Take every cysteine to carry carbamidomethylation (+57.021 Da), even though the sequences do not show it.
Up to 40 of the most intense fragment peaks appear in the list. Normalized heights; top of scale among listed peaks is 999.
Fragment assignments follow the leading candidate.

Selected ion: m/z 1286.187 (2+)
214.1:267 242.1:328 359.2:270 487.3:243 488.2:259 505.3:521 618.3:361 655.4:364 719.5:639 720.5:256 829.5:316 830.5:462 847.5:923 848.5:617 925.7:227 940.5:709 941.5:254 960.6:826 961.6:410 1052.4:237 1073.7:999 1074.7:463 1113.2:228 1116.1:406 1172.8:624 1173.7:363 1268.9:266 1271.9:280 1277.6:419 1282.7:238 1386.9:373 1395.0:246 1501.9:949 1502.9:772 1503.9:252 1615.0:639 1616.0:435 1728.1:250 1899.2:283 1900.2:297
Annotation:
* 505.3 = y4
* 618.3 = y5
* 719.5 = y6
* 847.5 = y7
* 960.6 = y8
* 1073.7 = y9
* 1172.8 = y10
* 1271.9 = y11
* 1386.9 = y12
* 1501.9 = y13
* 1615.0 = y14
* 1728.1 = y15
* 1899.2 = y17
* 242.1 = b2
* 359.2 = y3-H2O
* 487.3 = y4-H2O
* 488.2 = y4-NH3
* 829.5 = y7-H2O
* 830.5 = y7-NH3
* 1113.2 = y20-H2O(2+)
* 655.4 = b6-H2O
* 940.5 = b9-NH3
* 1282.7 = b12-H2O
* 214.1 = a2
* 1277.6 = parent-H2O(2+)
* 720.5 = y6+i
* 848.5 = y7+i
* 941.5 = b9-NH3+i
* 961.6 = y8+i
* 1074.7 = y9+i
* 1173.7 = y10+i
* 1502.9 = y13+i
* 1616.0 = y14+i
* 1900.2 = y17+i
Best hit: QLSESQGNLIDDVVLIQTLQETK (prob. 99%)
Modifications: none
Elemental formula: C110H187N29O41
Calculated monoisotopic mass: 2570.3439 Da
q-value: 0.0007
Protein match: Dynein heavy chain, putative (Tb03.27F10.490, Q57WX6)
Residues: 3716-3738
Taxon: Trypanosoma brucei
Residues the ladder does not order: Q1-L2, S3-Q6, G7-N8, Q20-K23

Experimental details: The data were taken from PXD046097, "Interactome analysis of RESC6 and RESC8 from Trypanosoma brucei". Material from Trypanosoma brucei was analysed. Experimental condition: strain: procyclic form 29-13; material: mitochondrial extract; extract: streptavidin pulldown of biotinylated proteins; genotype: RESC8-TurboID, RESC14 RNAi. Digestion: trypsin. The fragmentation method was HCD, and the measurements were made on Orbitrap Fusion Lumos. Fragment m/z values are accurate only to about 0.5.